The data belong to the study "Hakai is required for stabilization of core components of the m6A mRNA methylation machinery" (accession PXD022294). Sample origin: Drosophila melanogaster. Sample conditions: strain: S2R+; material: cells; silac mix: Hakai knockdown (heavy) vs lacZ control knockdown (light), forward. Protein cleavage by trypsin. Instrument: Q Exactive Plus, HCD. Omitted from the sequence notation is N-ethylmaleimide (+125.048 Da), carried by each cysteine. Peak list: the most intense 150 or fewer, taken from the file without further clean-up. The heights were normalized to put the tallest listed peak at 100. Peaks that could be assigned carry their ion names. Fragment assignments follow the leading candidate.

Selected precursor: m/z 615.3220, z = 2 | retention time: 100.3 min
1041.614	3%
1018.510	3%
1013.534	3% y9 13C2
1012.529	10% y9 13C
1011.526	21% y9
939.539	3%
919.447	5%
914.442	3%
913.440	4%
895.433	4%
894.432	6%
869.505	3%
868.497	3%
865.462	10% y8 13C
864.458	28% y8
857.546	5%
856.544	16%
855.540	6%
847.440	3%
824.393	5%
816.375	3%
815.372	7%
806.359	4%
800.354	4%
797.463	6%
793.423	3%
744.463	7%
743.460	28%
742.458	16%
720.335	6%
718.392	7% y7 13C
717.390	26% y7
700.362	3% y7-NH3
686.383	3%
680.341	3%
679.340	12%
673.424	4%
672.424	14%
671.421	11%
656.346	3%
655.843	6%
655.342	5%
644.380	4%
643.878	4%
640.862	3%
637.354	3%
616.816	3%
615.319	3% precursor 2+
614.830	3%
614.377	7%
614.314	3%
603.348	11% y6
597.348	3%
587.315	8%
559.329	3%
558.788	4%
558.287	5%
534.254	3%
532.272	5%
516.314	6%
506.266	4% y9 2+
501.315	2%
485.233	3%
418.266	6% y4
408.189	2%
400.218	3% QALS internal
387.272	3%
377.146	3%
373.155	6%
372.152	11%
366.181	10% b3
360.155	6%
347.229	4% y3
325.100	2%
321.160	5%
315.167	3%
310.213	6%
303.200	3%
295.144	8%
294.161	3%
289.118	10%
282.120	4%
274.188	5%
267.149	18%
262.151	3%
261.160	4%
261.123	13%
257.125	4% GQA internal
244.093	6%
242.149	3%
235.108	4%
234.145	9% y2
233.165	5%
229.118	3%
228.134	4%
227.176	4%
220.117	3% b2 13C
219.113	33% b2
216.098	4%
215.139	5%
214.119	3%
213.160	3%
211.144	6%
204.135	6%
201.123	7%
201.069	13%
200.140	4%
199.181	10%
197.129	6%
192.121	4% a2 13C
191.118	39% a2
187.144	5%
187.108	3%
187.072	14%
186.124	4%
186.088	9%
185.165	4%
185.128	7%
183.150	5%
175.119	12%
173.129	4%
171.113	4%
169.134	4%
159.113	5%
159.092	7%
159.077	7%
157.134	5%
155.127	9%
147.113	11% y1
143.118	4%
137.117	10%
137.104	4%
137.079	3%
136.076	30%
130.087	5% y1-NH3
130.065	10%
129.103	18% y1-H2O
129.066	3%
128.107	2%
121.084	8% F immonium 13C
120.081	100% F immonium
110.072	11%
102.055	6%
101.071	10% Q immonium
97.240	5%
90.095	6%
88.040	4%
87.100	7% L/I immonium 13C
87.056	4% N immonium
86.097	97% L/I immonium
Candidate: AFFFNGQALSK
Confidence in the match: near certain, 99%
Modifications: none
Chemical formula: C59H84N14O15
Theoretical neutral mass: 1228.6241 Da
Precursor error: +4.4 ppm
Matched intensity: 42%
Source protein: carboxylesterase (clt, Q9W2F4)
Location: 388-398
Species: Drosophila melanogaster
Neutral mass: 1228.629 Da
Order not fixed by the main ion series: A1-F2, G6-Q7